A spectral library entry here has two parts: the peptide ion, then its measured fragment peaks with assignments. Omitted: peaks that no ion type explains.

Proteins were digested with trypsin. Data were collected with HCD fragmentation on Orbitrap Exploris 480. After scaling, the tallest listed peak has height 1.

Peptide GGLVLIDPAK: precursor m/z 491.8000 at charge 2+
129.101 = 0.824 [y1-H2O]
130.085 = 0.244 [y1-NH3]
147.112 = 0.455 [y1]
200.138 = 0.155 [a3]
201.122 = 0.115 [y2-NH3]
218.148 = 0.093 [y2]
228.133 = 0.641 [b3]
284.122 = 0.065 [int. DPA]
299.206 = 0.100 [a4]
315.200 = 1.000 [y3]
327.199 = 0.129 [b4]
430.226 = 0.228 [y4]
543.309 = 0.276 [y5]
656.393 = 0.413 [y6]
How sure: almost certain, 99%

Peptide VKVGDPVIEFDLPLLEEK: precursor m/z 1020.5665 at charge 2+
120.080 = 0.213 [imm(F)]
129.102 = 1.000 [y1-H2O]
130.086 = 0.050 [y1-NH3]
147.112 = 0.190 [y1]
169.133 = 0.098 [int. PV-CO]
185.164 = 0.076 [int. VI-CO]
197.126 = 0.111 [int. PV]
201.123 = 0.094 [int. DL-CO]
211.143 = 0.129 [b2-NH3]
213.086 = 0.058 [int. DP]
213.158 = 0.059 [int. VI]
215.138 = 0.069 [int. IE-CO]
228.169 = 0.296 [b2]
229.117 = 0.083 [int. DL]
243.134 = 0.070 [int. IE]
258.143 = 0.090 [y2-H2O]
272.122 = 0.059 [int. VGD]
276.155 = 0.127 [y2]
277.117 = 0.053 [int. EF]
309.227 = 0.044 [b3-H2O]
310.212 = 0.051 [b3-NH3]
327.240 = 0.144 [b3]
387.184 = 0.101 [y3-H2O]
400.219 = 0.131 [int. KVGD]
405.195 = 0.078 [y3]
439.251 = 0.060 [int. PVIE]
453.269 = 0.088 [int. PLLE]
499.284 = 0.417 [b5]
518.285 = 0.122 [y4]
582.311 = 0.057 [int. PLLEE]
695.402 = 0.054 [b7]
701.345 = 0.125 [int. PVIEFD]
710.394 = 0.046 [y6-H2O]
728.415 = 0.442 [y6]
771.422 = 0.068 [y13 2+]
808.495 = 0.058 [b8]
841.503 = 0.186 [y7]
956.516 = 0.126 [y8]
971.024 = 0.055 [y17 2+]
1103.603 = 0.135 [y9]
1199.631 = 0.134 [b11]
1214.617 = 0.063 [y10-H2O]
1232.631 = 0.199 [y10]
1312.714 = 0.136 [b12]
1345.720 = 0.160 [y11]
1522.821 = 0.052 [b14]
1541.841 = 0.444 [y13]
1713.889 = 0.137 [y15]
1812.954 = 0.079 [y16]
How sure: almost certain, 99%

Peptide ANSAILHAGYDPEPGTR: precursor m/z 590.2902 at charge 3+
110.071 = 0.556 [imm(H)]
129.065 = 0.077 [int. AG]
136.075 = 0.930 [imm(Y)]
141.065 = 0.314 [int. SA-H2O]
155.081 = 0.091 [int. PG]
157.133 = 0.128 [int. AI-CO]
158.091 = 0.189 [a2]
159.076 = 0.083 [int. SA]
169.060 = 0.301 [b2-NH3]
175.118 = 0.324 [y1]
185.128 = 0.133 [int. AI]
186.087 = 0.532 [b2]
199.107 = 0.135 [int. PE-CO]
209.103 = 0.156 [int. HA]
213.086 = 0.062 [int. DP]
215.623 = 0.170 [y4 2+]
227.101 = 0.166 [int. PE]
251.149 = 0.123 [int. LH]
255.108 = 0.123 [b3-H2O]
256.090 = 0.062 [b3-NH3]
273.119 = 0.119 [b3]
327.127 = 0.100 [b4-NH3]
328.671 = 0.087 [y6 2+]
333.189 = 0.070 [y3]
364.234 = 0.067 [int. ILH]
413.212 = 0.128 [y4-NH3]
430.239 = 1.000 [y4]
541.276 = 0.088 [y5-H2O]
559.280 = 0.088 [y5]
600.274 = 0.231 [y11 2+]
656.333 = 0.989 [y6]
792.397 = 0.109 [y15 2+]
917.400 = 0.106 [y8-NH3]
934.423 = 0.062 [y8]
991.446 = 0.298 [y9]
1062.481 = 0.336 [y10]
1096.501 = 0.082 [b11-NH3]
1113.527 = 0.065 [b11]
1199.542 = 0.160 [y11]
How sure: almost certain, 99%